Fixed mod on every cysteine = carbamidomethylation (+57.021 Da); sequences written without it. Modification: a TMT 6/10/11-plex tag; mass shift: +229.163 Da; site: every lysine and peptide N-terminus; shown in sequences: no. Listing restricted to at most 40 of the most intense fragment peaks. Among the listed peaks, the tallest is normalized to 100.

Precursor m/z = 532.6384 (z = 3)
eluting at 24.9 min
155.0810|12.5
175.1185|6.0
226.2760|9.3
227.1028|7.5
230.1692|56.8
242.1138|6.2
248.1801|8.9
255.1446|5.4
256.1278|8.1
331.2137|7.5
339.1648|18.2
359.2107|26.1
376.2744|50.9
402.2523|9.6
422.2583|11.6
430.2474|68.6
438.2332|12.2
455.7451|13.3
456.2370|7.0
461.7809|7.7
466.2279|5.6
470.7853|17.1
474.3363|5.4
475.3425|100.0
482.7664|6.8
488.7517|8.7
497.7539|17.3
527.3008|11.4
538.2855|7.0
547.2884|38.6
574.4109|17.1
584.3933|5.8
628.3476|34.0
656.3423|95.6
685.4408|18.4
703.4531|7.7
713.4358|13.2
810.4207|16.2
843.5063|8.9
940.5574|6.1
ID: EPAEPVAAEPK
Confidence: highly likely
Also possible: none found
PTMs: only the fixed ones
Monoisotopic mass: 1594.8972 Da
Precursor error: -2.4 ppm
Measured neutral mass: 1594.893 Da
Interpreted peaks: 656.3423 (b4), 230.1692 (tag ion), 376.2744 (y1), 628.3476 (a4), 359.2107 (b1), 470.7853 (y7 2+), 422.2583 (y6 2+), 527.3008 (b3), 843.5063 (y6), 461.7809 (y7-H2O 2+), 331.2137 (a1), 940.5574 (y7)

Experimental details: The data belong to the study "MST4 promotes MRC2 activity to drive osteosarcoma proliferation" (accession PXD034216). Source species: Homo sapiens. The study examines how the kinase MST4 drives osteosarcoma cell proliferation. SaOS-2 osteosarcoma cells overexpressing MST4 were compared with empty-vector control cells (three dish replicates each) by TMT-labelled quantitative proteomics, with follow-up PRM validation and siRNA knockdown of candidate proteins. Recorded for this sample: strain: SaOS-2; material: osteosarcoma cells; tmt mix: MST4 overexpression and empty vector control, three replicates each. Proteolysis was carried out with trypsin. Peptides were fragmented with HCD and the spectra were recorded on Orbitrap Fusion.